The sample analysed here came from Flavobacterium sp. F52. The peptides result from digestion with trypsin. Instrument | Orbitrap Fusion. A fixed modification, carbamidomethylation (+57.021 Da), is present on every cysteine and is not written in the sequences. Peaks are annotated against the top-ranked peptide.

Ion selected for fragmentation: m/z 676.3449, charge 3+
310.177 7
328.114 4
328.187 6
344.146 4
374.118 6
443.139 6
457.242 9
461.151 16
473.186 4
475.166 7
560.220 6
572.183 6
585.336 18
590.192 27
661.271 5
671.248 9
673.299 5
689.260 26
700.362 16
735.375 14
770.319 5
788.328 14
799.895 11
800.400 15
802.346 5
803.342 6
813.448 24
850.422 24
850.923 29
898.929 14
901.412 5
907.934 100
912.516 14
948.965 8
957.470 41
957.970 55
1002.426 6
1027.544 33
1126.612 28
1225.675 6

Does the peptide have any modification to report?
No, none to report.

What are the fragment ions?
y2 310.177, y3 457.242, y4 585.336, y5 700.362, y6 813.448, y7 912.516, y8 1027.544, y9 1126.612, y10 1225.675, y12(2+) 735.375, y13(2+) 799.895, y14(2+) 850.422, y15(2+) 907.934, y16(2+) 957.470, b3 328.187, b6 673.299, b7 802.346, b8 901.412, y15-18(2+) 898.929, y16-17(2+) 948.965, b15-17(2+) 850.923, int(DEV) 344.146, int(EDE) 374.118, int(DTED) 461.151, int(EDEV) 473.186, int(TEDE) 475.166, y13(2+) 13C 800.400, b7 13C 803.342, y16(2+) 13C 957.970

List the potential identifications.
IVDTEDEVVDVLDKFYK [high, 99%]

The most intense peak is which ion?
m/z 907.934 is identified as y15(2+), representing the last 15 residues (DTEDEVVDVLDKFYK), charge 2+.

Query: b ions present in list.
b3, b6, b7 and b8.

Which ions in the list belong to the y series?
y2, y3, y4, y5, y6, y7, y8, y9, y10, y12, y13, y14, y15 and y16.

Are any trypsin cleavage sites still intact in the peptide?
The peptide has 1, after K14.